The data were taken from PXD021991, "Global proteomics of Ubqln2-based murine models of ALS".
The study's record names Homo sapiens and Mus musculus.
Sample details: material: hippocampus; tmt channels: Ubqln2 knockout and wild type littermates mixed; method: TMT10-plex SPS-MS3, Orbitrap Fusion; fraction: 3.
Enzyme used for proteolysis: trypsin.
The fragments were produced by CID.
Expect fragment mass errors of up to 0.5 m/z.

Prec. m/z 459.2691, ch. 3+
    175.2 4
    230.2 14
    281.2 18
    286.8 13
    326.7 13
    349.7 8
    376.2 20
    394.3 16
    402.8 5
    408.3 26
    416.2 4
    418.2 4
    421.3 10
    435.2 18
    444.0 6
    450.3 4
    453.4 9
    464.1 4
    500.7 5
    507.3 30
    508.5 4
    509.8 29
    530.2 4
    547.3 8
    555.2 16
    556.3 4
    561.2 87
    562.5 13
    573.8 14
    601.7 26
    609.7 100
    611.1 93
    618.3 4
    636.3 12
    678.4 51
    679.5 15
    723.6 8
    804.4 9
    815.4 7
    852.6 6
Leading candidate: (tmt)-WRPAEMK(tmt) (secure)
Modified residues: a TMT 6/10/11-plex tag on the N-terminus and a TMT 6/10/11-plex tag on K7; Monoisotopic mass: 1374.7848 Da; Mass error: +0.5 ppm; Intensity explained: 21%; Backbone bonds with an ion: 5 of 6; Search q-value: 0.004; From protein: Ubiquitin carboxyl-terminal hydrolase 47 (Usp47, Q8BY87); Measured neutral mass: 1374.785 Da; Order not shown by the fragments: P3-A4
Fragment assignments:
    175.2 4 (?)
    230.2 14 (?)
    281.2 18 (?)
    286.8 13 (b2++)
    326.7 13 (?)
    349.7 8 (?)
    376.2 20 (y1+)
    394.3 16 (?)
    402.8 5 (y5++)
    408.3 26 (?)
    416.2 4 (b1+)
    418.2 4 (?)
    421.3 10 (?)
    435.2 18 (b5++)
    444.0 6 (?)
    450.3 4 (?)
    453.4 9 (precursor-H2O+++)
    464.1 4 (?)
    500.7 5 (b6++)
    507.3 30 (y2+)
    508.5 4 (y2+ iso1)
    509.8 29 (?)
    530.2 4 (?)
    547.3 8 (?)
    555.2 16 (b2-NH3+)
    556.3 4 (b2-NH3+ iso1)
    561.2 87 (?)
    562.5 13 (?)
    573.8 14 (?)
    601.7 26 (?)
    609.7 100 (?)
    611.1 93 (?)
    618.3 4 (y3-H2O+)
    636.3 12 (y3+)
    678.4 51 (?)
    679.5 15 (?)
    723.6 8 (?)
    804.4 9 (y5+)
    815.4 7 (?)
    852.6 6 (?)